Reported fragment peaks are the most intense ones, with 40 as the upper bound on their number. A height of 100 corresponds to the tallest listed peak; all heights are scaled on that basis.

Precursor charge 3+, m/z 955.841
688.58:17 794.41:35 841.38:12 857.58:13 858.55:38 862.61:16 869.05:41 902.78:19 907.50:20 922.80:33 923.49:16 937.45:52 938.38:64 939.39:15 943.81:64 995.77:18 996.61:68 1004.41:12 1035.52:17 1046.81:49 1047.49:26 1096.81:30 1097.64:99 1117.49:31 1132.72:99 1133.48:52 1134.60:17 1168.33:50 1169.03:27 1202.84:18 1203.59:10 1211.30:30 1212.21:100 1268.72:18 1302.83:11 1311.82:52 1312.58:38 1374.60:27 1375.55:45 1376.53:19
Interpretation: LESLSAATTFEPLEPVK(+8.01)DTDIQGFLK(+8.01) (good, 90%)
Modified residues: a heavy SILAC label on K17 and a heavy SILAC label on K26; Formula: C117[13C]12H205N25[15N]4O43; Explained intensity: 29%; Cleavages seen: 8 of 25; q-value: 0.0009; Source protein: Nuclear pore complex protein Nup93 (NUP93, Q8N1F7); Organism: Homo sapiens; Measured neutral mass: 2864.501 Da; Order not shown by the fragments: L1-S3, P12-K26
Identified fragments: y15^2 858.55, y16^2 922.80, y17^2 996.61, y18^2 1047.49, y19^2 1097.64, y21^2 1169.03, y22^2 1212.21, y23^2 1268.72

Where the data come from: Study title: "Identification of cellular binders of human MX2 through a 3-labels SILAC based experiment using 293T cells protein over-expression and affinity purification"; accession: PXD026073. In terms of species, the sample is from Homo sapiens. Recorded for this sample: strain: 293T; material: cell lysate; extract: streptavidin affinity purification. Protein cleavage by trypsin. Instrument used: LTQ Orbitrap Velos. Low-resolution MS/MS; allow 0.5 m/z on fragment masses.